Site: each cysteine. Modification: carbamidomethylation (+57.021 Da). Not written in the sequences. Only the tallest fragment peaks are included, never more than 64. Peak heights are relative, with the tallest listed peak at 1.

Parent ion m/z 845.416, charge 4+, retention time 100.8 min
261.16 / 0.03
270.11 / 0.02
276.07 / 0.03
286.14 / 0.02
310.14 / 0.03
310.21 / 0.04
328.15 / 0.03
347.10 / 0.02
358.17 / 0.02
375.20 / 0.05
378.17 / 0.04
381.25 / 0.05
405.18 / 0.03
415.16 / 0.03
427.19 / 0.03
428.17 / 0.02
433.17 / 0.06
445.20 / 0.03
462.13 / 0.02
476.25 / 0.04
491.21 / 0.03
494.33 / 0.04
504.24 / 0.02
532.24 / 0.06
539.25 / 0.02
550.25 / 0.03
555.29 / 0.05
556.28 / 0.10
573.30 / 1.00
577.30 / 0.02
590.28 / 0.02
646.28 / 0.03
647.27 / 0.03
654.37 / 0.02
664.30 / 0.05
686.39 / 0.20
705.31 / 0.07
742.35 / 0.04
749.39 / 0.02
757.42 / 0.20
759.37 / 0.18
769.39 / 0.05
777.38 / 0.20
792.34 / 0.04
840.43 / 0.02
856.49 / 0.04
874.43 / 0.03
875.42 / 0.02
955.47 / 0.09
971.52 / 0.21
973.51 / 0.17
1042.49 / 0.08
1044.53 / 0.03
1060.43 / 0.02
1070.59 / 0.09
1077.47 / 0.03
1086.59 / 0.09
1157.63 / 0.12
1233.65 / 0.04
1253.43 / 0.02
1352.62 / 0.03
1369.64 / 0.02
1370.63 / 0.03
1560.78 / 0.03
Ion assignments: 261.16 [y2], 270.11 [b3-H2O], 276.07 [int(CD)], 286.14 [int(SPT)], 310.14 [int(PTE-H2O)], 310.21 [int(IPV)], 328.15 [int(PTE)], 347.10 [int(CDA)], 358.17 [y3-NH3], 375.20 [y3], 378.17 [int(YVD)], 381.25 [int(PVIA)], 427.19 [int(PTNN)], 433.17 [b4-H2O], 462.13 [int(CDAD)], 476.25 [y4], 494.33 [int(PVIAL)], 532.24 [b5-H2O], 550.25 [b5], 555.29 [y5-H2O], 556.28 [y5-NH3], 573.30 [y5], 590.28 [int(PTEYV)], 646.28 [b6-H2O], 647.27 [b6-NH3], 654.37 [int(PVIALC)], 664.30 [b6], 686.39 [y6], 705.31 [int(PTEYVD)], 749.39 [a7], 757.42 [y7], 759.37 [b7-H2O], 777.38 [b7], 856.49 [y8], 874.43 [b8], 971.52 [y9], 973.51 [b9], 1070.59 [y10], 1086.59 [b10], 1157.63 [b11], 1233.65 [y11], 1560.78 [y14]
Rank 1: EASYVNIPVIALCDADSPTEYVDVAIPTNNK
Match probability: 99%
Mods: only the fixed ones; Theoretical neutral mass: 3377.6337 Da; Explained intensity: 84%; Protein match: Small ribosomal subunit protein uS2 (RPS0, A0A8S8ZKC6); Protein positions: 138-168; Neutral mass: 3377.635 Da; Residues whose order the peaks leave open: E1-V5, L12-S17, P18-E20, N30-K31

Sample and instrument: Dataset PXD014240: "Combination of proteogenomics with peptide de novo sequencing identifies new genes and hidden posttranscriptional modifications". Sampled organism(s): Sordaria macrospora. The sample: strain: R19027 (wild type); genotype: wild type; genome: PRJNA391581; material: mycelium; time: 7 days; medium: BMM liquid medium; method: trypsin digestion, pH 8. Proteolysis was carried out with trypsin.